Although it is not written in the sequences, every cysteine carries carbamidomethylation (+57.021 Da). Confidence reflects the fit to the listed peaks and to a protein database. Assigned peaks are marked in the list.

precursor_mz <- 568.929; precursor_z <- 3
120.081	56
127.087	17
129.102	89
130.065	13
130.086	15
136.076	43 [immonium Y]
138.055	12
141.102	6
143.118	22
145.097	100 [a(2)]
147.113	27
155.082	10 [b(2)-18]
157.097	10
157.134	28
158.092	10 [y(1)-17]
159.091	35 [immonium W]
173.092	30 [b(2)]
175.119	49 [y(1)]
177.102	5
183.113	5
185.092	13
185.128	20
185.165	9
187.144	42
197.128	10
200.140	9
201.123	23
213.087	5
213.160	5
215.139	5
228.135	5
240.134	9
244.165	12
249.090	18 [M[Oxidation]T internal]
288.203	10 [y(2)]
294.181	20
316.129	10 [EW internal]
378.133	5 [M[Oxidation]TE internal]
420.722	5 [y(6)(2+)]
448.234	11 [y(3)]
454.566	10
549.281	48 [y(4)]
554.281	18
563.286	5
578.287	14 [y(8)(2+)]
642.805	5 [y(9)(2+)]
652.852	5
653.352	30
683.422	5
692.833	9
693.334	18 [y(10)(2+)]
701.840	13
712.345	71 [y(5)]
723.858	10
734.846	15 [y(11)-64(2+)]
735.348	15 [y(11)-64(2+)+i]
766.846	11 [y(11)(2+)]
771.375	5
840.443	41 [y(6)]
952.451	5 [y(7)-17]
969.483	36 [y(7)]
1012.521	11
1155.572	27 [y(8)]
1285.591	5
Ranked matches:
1. TAM[Oxidation]TEWEKYTCLR: 0.99
PTMs: oxidation on M3
Chemical formula: C73H113N19O24S2
Monoisotopic mass: 1703.7647 Da
Cleavages seen: 11 of 12
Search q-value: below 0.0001
Taxon: Dreissena polymorpha
Neutral mass: 1703.765 Da
Order not fixed by the main ion series: T1-A2

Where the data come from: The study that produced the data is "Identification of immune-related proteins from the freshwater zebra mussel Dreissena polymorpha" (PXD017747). Sample from Dreissena polymorpha. The peptides come from proteins digested with trypsin. Recorded on Q Exactive HF.